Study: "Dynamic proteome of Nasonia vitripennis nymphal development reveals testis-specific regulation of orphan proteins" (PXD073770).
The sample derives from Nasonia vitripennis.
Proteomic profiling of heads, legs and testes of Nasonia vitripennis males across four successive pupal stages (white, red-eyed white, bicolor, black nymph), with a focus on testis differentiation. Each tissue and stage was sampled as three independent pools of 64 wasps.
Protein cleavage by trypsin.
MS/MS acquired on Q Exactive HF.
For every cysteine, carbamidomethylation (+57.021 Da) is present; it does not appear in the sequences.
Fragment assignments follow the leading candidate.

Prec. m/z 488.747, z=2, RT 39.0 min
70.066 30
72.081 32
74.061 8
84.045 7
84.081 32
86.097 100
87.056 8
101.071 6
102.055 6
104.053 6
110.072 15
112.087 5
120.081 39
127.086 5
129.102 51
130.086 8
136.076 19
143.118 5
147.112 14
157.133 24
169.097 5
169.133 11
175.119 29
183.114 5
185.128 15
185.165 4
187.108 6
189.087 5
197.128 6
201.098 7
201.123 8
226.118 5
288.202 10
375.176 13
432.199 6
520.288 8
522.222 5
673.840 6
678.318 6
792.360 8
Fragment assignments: 175.119: y1 +R | 522.222: y3 +EW[Dioxidation] | 678.318: y5 +GV | 792.360: y6 +N | 432.199: y7^2 +A | 185.128: b2 +LA | 375.176: y2-H2O | 157.133: a2 | 72.081: immonium V | 84.045: immonium E-H2O | 86.097: immonium L/I | 87.056: immonium N | 102.055: immonium E | 112.087: immonium R-NH3
Candidate sequences: {"LANGVEW[Dioxidation]R": "75%"}
Precursor neutral mass: 975.479 Da